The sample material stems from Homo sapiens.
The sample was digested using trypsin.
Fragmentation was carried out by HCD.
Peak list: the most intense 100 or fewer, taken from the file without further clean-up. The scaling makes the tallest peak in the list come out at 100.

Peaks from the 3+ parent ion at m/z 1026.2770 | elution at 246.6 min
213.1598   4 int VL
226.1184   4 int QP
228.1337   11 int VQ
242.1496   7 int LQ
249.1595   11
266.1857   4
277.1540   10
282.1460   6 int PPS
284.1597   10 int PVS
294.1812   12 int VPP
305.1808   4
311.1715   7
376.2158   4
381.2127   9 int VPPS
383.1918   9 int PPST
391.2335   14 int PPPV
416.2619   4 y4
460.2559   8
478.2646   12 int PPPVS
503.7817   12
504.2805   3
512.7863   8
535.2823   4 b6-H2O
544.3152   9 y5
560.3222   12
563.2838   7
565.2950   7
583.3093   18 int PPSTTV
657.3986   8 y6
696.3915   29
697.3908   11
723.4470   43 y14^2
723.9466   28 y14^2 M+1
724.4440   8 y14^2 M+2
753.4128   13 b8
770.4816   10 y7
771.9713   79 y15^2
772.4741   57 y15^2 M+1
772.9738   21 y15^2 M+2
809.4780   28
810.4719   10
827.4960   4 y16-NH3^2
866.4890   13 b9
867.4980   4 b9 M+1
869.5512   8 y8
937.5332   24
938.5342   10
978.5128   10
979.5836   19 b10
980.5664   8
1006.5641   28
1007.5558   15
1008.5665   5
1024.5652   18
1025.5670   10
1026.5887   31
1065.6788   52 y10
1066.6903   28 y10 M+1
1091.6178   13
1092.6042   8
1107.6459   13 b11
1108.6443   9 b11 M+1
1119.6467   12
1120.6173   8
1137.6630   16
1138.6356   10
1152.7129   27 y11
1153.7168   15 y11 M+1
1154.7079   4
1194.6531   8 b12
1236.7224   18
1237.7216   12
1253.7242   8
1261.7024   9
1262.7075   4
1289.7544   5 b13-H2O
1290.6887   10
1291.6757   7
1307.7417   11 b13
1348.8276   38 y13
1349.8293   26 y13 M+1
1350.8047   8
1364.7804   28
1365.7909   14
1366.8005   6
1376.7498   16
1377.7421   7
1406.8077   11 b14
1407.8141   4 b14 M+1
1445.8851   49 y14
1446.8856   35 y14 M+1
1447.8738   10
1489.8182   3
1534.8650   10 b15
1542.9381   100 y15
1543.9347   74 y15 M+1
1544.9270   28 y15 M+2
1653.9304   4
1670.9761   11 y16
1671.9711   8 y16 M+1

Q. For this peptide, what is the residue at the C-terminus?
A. R (arginine).

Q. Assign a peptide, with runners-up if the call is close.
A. AVPPSTTVLLQSLVQPPPVSPVVLIQGAIR (very high)

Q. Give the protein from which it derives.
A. Cyclic AMP-dependent transcription factor ATF-6 beta (ATF6B, Q99941), residues 260 to 289.